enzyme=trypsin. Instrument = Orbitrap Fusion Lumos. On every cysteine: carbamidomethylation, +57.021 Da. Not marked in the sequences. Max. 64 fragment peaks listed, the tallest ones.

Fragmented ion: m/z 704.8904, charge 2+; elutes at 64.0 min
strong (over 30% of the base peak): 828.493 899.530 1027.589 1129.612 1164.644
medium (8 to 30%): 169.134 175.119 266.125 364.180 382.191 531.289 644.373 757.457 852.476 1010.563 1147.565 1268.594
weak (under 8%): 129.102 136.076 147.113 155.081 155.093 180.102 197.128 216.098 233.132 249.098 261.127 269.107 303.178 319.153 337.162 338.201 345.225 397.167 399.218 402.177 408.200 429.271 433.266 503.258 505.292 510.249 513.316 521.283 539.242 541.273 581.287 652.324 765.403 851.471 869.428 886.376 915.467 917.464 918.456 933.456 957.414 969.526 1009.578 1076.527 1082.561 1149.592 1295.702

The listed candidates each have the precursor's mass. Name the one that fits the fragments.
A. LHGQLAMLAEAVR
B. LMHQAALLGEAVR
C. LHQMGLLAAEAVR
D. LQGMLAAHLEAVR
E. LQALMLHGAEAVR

B fits best. A count of matched b and y ions gives 3 for A, 14 for B, 5 for C, 3 for D and 4 for E.

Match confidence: 0.99
Identified fragments: 899.530: y9, 1027.589: y10, 1164.644: y11, 828.493: y8, 382.191: b3, 757.457: y7, 1010.563: y10-NH3, 266.125: int(HQ), 644.373: y6, 531.289: y5, 175.119: y1, 364.180: b3-H2O, 510.249: b4, 345.225: y3, 269.107: int(MH), 652.324: b6, 1009.578: y10-H2O, 581.287: b5, 397.167: int(MHQ), 765.403: b7, 408.200: int(HQAA), 337.162: int(HQA), 505.292: y10-H2O++